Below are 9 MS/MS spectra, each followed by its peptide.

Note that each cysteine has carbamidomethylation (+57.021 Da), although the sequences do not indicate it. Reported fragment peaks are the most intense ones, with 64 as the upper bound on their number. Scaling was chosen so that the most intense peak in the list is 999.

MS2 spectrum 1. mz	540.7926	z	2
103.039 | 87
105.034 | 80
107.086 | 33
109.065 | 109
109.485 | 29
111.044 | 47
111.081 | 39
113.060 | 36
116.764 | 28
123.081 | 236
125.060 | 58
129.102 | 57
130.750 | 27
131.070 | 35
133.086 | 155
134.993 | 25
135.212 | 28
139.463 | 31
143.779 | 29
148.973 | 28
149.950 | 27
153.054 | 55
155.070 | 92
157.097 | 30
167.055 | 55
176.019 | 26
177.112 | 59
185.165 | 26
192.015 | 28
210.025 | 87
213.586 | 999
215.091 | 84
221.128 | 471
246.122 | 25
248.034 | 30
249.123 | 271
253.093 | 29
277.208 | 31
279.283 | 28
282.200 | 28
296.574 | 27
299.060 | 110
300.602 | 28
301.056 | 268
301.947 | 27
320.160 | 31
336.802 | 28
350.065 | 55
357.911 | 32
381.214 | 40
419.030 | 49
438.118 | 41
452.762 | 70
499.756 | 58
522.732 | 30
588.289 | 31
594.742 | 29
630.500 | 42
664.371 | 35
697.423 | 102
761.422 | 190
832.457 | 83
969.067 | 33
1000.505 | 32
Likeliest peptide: TFAPSLAM(ox)VK
Confidence: strong, 90%
Alternatives: none close
Calculated mass: 1079.5685 Da
Cleavages seen: 3 of 9
Source protein: 3-amino-5-hydroxybenzoic acid synthase (slr1140, P73264)
Position in protein: 109-118
Ions assigned: 664.37 -> y6 | 761.42 -> y7 | 381.21 -> y7^2 | 832.46 -> y8 | 249.12 -> b2 | 320.16 -> b3 | 129.10 -> y1-18 | 697.42 -> y7-64 | 221.13 -> a2

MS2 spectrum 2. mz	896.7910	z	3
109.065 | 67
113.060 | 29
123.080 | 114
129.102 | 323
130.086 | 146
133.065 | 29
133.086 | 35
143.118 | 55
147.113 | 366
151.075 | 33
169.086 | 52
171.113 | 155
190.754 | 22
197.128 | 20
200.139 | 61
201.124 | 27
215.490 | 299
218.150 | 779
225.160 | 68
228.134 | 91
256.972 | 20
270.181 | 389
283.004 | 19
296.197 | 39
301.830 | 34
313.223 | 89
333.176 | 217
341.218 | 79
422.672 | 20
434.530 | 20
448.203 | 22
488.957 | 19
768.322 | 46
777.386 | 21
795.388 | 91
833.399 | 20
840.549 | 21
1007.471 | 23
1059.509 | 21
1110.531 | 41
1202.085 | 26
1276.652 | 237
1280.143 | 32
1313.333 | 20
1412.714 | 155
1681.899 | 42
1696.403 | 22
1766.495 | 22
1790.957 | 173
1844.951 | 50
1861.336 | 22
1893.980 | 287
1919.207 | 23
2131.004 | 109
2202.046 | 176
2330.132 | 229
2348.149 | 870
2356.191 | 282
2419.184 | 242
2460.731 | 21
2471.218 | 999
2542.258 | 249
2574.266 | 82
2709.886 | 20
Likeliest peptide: LGVAPYNESRPVELRPDFSLDDAK
Confidence: strong, 90%
Alternatives: none close
Calculated mass: 2687.3555 Da
Cleavages seen: 11 of 23
Source protein: Phycobilisome 32.1 kDa linker polypeptide, phycocyanin-associated, rod 1 (cpcC1, P73203)
Position in protein: 10-33
Ions assigned: 147.11 -> y1 | 218.15 -> y2 | 333.18 -> y3 | 448.20 -> y4 | 795.39 -> y7 | 1007.47 -> y9 | 1276.65 -> y11 | 1844.95 -> y16 | 2348.15 -> y20 | 2419.18 -> y21 | 171.11 -> b2 | 270.18 -> b3 | 341.22 -> b4 | 1412.71 -> b13 | 1681.90 -> b15 | 1893.98 -> b17 | 2356.19 -> b21 | 2471.22 -> b22 | 2542.26 -> b23 | 129.10 -> y1-18 | 130.09 -> y1-17 | 200.14 -> y2-18 | 201.12 -> y2-17 | 2330.13 -> y20-18 | 143.12 -> a2 | 313.22 -> a4 | 197.13 -> PV internal | 228.13 -> GVA internal

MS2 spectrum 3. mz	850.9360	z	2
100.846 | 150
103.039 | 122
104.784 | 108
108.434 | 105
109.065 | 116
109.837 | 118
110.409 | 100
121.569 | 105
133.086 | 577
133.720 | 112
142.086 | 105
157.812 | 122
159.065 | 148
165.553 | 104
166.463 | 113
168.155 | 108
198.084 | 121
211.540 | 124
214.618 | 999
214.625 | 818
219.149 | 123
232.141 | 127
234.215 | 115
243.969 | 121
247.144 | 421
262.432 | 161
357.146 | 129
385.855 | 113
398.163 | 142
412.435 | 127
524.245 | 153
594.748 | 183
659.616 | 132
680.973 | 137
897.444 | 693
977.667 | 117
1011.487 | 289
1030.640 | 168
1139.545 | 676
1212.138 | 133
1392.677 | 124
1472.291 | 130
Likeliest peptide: VFTTLGANPIYYEGR
Confidence: strong, 90%
Alternatives: none close
Calculated mass: 1699.8570 Da
Cleavages seen: 6 of 14
Source protein: Heterodisulfide reductase subunit B (hdrB, Q55771)
Position in protein: 185-199
Ions assigned: 232.14 -> y2 | 524.25 -> y4 | 897.44 -> y7 | 1011.49 -> y8 | 1139.55 -> y10 | 247.14 -> b2 | 219.15 -> a2

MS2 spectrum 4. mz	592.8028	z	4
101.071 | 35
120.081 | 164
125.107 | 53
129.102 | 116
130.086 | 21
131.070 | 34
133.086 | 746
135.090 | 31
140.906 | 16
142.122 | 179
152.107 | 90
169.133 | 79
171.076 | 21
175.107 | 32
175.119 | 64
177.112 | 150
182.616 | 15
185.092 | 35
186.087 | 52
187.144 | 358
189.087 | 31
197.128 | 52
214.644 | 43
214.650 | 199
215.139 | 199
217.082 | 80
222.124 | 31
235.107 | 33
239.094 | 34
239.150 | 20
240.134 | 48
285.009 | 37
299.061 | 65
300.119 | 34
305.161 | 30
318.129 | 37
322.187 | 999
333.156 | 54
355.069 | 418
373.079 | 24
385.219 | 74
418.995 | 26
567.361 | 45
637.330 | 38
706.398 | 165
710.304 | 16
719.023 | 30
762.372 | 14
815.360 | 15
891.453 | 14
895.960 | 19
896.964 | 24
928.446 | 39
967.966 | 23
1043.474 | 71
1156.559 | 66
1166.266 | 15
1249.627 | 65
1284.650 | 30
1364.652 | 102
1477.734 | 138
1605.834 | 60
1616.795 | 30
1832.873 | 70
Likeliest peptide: LTTDFGQKIDLNNSDIRDFR
Confidence: strong, 90%
Alternatives: none close
Calculated mass: 2367.1819 Da
Cleavages seen: 9 of 19
Source protein: Photosystem II extrinsic protein U (psbU, Q55332)
Position in protein: 45-64
Ions assigned: 175.12 -> y1 | 322.19 -> y2 | 706.40 -> y5 | 1249.63 -> y10 | 1364.65 -> y11 | 1477.73 -> y12 | 1605.83 -> y13 | 895.96 -> y15^2 | 215.14 -> b2 | 891.45 -> b8 | 305.16 -> y2-17 | 197.13 -> b2-18 | 187.14 -> a2 | 186.09 -> GQ internal | 189.09 -> TD-28 internal | 217.08 -> TD internal | 300.12 -> TTD-18 internal | 318.13 -> TTD internal | 333.16 -> FGQ internal | 385.22 -> DIR internal | 101.07 -> Imm-Q | 120.08 -> Imm-F

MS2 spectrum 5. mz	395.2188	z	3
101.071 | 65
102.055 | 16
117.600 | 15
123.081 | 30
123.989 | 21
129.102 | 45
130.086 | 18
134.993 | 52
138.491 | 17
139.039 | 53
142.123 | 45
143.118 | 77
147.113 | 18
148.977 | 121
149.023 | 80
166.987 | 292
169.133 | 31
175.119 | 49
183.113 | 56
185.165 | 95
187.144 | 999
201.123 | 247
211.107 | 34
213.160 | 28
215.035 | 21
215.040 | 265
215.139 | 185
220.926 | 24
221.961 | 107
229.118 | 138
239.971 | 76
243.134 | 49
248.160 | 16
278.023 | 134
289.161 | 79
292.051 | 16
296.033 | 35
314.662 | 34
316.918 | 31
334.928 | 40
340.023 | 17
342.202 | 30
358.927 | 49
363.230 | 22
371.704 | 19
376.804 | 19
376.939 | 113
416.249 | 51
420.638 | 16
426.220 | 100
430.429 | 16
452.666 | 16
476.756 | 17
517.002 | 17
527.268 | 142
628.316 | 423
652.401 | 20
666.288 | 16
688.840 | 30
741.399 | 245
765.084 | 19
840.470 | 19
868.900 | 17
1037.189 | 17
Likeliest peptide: TLEVITTHNR
Confidence: very strong, 99%
Alternatives: none close
Calculated mass: 1182.6357 Da
Cleavages seen: 8 of 9
Source protein: Ferredoxin (slr0148, P74447)
Position in protein: 93-102
Ions assigned: 175.12 -> y1 | 289.16 -> y2 | 426.22 -> y3 | 527.27 -> y4 | 628.32 -> y5 | 314.66 -> y5^2 | 741.40 -> y6 | 840.47 -> y7 | 215.14 -> b2 | 187.14 -> a2 | 185.17 -> VI-28 internal | 201.12 -> EV-28 internal | 211.11 -> EV-18 internal | 213.16 -> VI internal | 229.12 -> EV internal | 243.13 -> LE internal | 342.20 -> LEV internal | 102.06 -> Imm-E

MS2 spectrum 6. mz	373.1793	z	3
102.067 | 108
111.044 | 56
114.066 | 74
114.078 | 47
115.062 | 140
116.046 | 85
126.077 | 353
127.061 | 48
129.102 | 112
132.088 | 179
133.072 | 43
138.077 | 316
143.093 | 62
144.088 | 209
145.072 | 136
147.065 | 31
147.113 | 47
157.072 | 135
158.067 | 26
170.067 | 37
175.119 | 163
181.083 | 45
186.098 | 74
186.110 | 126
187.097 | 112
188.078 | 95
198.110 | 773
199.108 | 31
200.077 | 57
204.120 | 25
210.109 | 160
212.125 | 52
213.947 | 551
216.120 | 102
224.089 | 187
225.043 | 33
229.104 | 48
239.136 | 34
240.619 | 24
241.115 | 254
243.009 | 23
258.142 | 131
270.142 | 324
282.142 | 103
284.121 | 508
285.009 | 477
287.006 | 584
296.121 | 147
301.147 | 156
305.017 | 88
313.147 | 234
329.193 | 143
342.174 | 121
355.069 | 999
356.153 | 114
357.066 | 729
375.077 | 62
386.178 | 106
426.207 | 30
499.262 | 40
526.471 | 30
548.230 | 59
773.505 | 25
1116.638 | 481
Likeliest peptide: RDNLADEER
Confidence: strong, 90%
Alternatives: none close
Calculated mass: 1116.5160 Da
Cleavages seen: 4 of 8
Source protein: Slr1079 protein (slr1079, P72916)
Position in protein: 84-92
Ions assigned: 175.12 -> y1 | 548.23 -> y4 | 386.18 -> b3 | 499.26 -> b4

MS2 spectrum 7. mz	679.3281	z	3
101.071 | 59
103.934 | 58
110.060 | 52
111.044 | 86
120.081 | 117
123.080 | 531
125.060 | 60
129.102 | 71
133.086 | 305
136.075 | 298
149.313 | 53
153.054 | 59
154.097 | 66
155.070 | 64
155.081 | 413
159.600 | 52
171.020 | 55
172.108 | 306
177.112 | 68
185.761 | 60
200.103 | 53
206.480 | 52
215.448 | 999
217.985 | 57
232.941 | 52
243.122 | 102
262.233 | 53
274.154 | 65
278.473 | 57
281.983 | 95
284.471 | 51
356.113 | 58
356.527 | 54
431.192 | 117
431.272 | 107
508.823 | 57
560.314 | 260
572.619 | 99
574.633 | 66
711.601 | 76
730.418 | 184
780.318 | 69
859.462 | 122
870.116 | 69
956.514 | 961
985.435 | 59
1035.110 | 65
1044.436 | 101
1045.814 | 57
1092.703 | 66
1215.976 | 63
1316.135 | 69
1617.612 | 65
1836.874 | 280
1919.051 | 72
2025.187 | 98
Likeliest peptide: QAPGFEEGYTPEGIEAGRK
Confidence: strong, 90%
Alternatives: none close
Calculated mass: 2034.9647 Da
Cleavages seen: 6 of 18
Source protein: Putative carboxymethylenebutenolidase (sll1298, P73163)
Position in protein: 71-89
Ions assigned: 431.27 -> y4 | 560.31 -> y5 | 730.42 -> y7 | 859.46 -> y8 | 956.51 -> y9 | 1836.87 -> y17 | 200.10 -> b2 | 129.10 -> y1-18 | 101.07 -> a1 | 172.11 -> a2 | 431.19 -> PGFE internal | 120.08 -> Imm-F | 136.08 -> Imm-Y

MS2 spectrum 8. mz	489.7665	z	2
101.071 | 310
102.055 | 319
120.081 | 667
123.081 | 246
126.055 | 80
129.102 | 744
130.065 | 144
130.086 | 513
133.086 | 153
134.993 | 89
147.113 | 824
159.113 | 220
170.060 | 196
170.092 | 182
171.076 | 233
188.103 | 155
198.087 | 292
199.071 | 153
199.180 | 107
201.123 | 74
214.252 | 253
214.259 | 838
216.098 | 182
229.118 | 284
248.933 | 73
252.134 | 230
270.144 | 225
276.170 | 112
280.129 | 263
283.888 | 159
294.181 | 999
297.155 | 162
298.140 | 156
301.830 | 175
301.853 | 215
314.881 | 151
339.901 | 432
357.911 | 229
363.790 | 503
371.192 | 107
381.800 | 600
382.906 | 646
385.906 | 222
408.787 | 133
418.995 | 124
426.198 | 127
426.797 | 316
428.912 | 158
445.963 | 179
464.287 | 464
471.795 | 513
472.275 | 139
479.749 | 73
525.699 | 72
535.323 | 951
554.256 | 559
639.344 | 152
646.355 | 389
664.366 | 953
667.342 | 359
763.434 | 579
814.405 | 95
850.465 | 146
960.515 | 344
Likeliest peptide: QSVEAGLFK
Confidence: very strong, 99%
Alternatives: none close
Calculated mass: 977.5182 Da
Cleavages seen: 7 of 8
Source protein: Ferredoxin-dependent glutamate synthase 2 (gltS, P55038)
Position in protein: 741-749
Ions assigned: 147.11 -> y1 | 294.18 -> y2 | 464.29 -> y4 | 535.32 -> y5 | 664.37 -> y6 | 763.43 -> y7 | 850.47 -> y8 | 216.10 -> b2 | 129.10 -> y1-18 | 130.09 -> y1-17 | 276.17 -> y2-18 | 646.36 -> y6-18 | 198.09 -> b2-18 | 199.07 -> b2-17 | 297.16 -> b3-18 | 298.14 -> b3-17 | 426.20 -> b4-18 | 554.26 -> b6-18 | 667.34 -> b7-18 | 814.41 -> b8-18 | 101.07 -> a1 | 188.10 -> a2 | 201.12 -> VE-28 internal | 229.12 -> VE internal | 371.19 -> EAGL internal | 102.06 -> Imm-E | 120.08 -> Imm-F

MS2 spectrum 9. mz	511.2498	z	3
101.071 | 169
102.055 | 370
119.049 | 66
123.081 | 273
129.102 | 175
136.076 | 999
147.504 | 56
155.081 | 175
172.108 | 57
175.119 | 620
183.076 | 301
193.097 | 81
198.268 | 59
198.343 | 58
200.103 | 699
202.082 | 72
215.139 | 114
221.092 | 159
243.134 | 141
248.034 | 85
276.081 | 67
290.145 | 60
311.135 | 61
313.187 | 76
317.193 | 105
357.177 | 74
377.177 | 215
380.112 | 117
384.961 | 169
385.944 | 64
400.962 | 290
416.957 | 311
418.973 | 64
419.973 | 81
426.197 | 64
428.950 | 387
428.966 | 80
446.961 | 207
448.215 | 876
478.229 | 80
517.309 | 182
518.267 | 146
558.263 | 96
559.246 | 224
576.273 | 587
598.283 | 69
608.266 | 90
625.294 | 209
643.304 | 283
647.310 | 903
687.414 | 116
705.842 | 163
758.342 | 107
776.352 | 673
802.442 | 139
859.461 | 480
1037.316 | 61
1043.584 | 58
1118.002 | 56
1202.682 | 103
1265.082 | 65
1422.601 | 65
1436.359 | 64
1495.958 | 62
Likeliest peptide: AQLENSLEAQASDR
Confidence: very strong, 99%
Alternatives: none close
Calculated mass: 1530.7274 Da
Cleavages seen: 10 of 13
Source protein: NAD(P)H-quinone oxidoreductase subunit O (ndhO, P74771)
Position in protein: 16-29
Ions assigned: 175.12 -> y1 | 290.15 -> y2 | 377.18 -> y3 | 448.22 -> y4 | 576.27 -> y5 | 647.31 -> y6 | 776.35 -> y7 | 200.10 -> b2 | 313.19 -> b3 | 643.30 -> b6 | 558.26 -> y5-18 | 559.25 -> y5-17 | 758.34 -> y7-18 | 183.08 -> b2-17 | 625.29 -> b6-18 | 172.11 -> a2 | 202.08 -> NS internal | 215.14 -> LE-28 internal | 243.13 -> LE internal | 357.18 -> LEN internal | 101.07 -> Imm-Q | 102.06 -> Imm-E

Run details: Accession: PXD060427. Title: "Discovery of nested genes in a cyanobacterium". Organism(s): Synechocystis sp. PCC 6803. The study combined ribosome profiling and deep proteomics to identify nested genes in the cyanobacterium Synechocystis sp. PCC 6803. FLAG-tagged proteins, including nested-gene products and their host-gene products, with sfGFP-FLAG as control, were expressed from a rhamnose-inducible plasmid and subjected to anti-FLAG co-immunoprecipitation in triplicate. Cleavage enzyme: trypsin. Instrument = Q Exactive HF. Charge deconvolution was applied to those fragments whose charge was readable.